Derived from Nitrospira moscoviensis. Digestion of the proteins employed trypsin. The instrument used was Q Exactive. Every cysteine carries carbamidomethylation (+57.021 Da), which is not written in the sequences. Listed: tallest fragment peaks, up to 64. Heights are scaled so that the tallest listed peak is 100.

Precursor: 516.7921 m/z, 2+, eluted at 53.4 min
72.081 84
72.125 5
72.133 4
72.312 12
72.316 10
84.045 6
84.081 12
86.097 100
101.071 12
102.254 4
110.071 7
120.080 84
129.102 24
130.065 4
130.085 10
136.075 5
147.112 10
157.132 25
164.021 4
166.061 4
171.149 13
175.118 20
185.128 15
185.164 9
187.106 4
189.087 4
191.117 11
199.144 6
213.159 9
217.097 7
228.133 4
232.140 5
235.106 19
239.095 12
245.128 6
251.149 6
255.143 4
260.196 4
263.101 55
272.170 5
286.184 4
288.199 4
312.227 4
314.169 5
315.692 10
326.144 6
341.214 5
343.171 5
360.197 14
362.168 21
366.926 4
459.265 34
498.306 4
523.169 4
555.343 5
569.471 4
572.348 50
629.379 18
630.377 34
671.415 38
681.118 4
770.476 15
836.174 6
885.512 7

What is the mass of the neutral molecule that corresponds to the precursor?
By the relation M = (m/z − 1.00728) × 2, M is 1031.570 Da.

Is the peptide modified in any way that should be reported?
Modifications to report: none.

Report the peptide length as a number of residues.
Length: 9 residues.

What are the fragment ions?
175.118 y1 | 232.140 y2 | 360.197 y3 | 459.265 y4 | 572.348 y5 | 671.415 y6 | 770.476 y7 | 885.512 y8 | 263.101 b2 | 362.168 b3 | 343.171 y3-NH3 | 235.106 a2 | 171.149 int VV-CO | 185.164 int VL-CO | 199.144 int VV | 213.159 int VL | 228.133 int VQ | 312.227 int VVL | 314.169 int DVV | 341.214 int LVQ | 72.081 Imm-V | 84.045 Imm-Q-NH3 | 86.097 Imm-L/I | 101.071 Imm-Q | 120.080 Imm-F

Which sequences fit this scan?
FDVVLVQGR [99%]

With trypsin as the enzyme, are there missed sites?
None present.

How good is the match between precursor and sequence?
Computed m/z 516.7955, giving -6.5 ppm error.

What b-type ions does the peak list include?
b2 and b3.